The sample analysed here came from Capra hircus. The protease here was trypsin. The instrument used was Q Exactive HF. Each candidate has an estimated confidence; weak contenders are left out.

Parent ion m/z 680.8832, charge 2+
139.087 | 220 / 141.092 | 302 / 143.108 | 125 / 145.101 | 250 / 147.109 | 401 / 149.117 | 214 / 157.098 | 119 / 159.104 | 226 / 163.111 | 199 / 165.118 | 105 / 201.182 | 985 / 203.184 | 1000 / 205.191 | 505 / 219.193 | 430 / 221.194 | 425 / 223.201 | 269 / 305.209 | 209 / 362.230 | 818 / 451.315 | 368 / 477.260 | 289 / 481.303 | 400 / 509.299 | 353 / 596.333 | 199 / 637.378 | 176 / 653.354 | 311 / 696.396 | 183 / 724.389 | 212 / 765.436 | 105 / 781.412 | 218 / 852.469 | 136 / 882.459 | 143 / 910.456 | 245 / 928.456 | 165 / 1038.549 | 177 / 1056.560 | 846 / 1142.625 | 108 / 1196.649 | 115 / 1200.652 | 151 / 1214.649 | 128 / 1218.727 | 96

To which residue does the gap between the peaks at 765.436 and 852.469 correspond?
The match is serine (S): gap 87.033, residue mass 87.032.

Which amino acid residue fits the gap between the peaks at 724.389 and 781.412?
The step is 57.023; glycine (G) has residue mass 57.021 and matches it.

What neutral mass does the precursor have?
Applying (m/z − 1.00728) × 2 yields 1359.752 Da.

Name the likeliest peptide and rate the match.
[iTRAQ8plex]-GFSGAGEK[iTRAQ8plex]
Chance of being right: 99%
Also possible: none in contention

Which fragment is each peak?
- 451.315: y1
- 637.378: y3
- 765.436: y5
- 852.469: y6
- 362.230: b1
- 509.299: b2
- 596.333: b3
- 653.354: b4
- 724.389: b5
- 781.412: b6
- 910.456: b7
- 481.303: a2
- 696.396: a5
- 882.459: a7
- 305.209: cleaved tag

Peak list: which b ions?
b1, b2, b3, b4, b5, b6 and b7.

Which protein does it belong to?
E3 SUMO-protein ligase RanBP2 (RANBP2, A0A452EEB3), residues 1831 to 1838 (other genes whose proteins hold it: 1).

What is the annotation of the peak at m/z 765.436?
You are looking at y5 at m/z 765.436, which corresponds to the last 5 residues (GAGEK), charge 1+.